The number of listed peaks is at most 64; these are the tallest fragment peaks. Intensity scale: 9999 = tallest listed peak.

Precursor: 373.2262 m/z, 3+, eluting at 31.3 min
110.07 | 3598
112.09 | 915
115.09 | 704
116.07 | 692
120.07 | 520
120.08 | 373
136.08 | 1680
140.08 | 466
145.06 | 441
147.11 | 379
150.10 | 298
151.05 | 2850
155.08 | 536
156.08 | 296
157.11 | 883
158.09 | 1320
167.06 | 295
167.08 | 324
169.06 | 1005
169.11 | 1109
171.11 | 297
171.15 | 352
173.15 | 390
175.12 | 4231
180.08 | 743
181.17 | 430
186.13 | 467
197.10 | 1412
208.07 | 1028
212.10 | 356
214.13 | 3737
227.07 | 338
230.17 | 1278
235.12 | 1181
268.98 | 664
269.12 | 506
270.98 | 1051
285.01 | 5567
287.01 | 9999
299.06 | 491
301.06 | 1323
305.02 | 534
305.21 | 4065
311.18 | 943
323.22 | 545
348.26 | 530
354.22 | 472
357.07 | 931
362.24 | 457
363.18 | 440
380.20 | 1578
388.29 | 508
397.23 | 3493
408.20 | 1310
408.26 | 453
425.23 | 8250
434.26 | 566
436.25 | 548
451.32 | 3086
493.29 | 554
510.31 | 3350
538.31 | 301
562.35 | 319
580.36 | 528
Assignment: RGPNIEK[+304.2071] (confident, 98%)
Modified residues: a TMTpro tag on K7; Monoisotopic mass: 1116.6576 Da; Cleavages seen: 5 of 6; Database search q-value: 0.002; Protein: SPATS2-like protein (Spats2l, Q91WJ7); Protein positions: 217-223; Species: Mus musculus; Residues the ladder does not order: R1-G2
Assignments:
mz,ion
451.32,y1
580.36,y2
214.13,b2
311.18,b3
425.23,b4
538.31,b5
562.35,y2-H2O
197.10,b2-NH3
408.20,b4-NH3
186.13,a2
397.23,a4
510.31,a5
269.12,internal-GPN
112.09,imm(R-NH3)
305.21,cleaved tag

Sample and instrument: This one is from Mus musculus. Recorded for this sample: material: chondrocytes; extract: total protein (unenriched); fraction: 04. Enzymatic digestion was performed using trypsin. The instrument in this experiment was Orbitrap Fusion Lumos.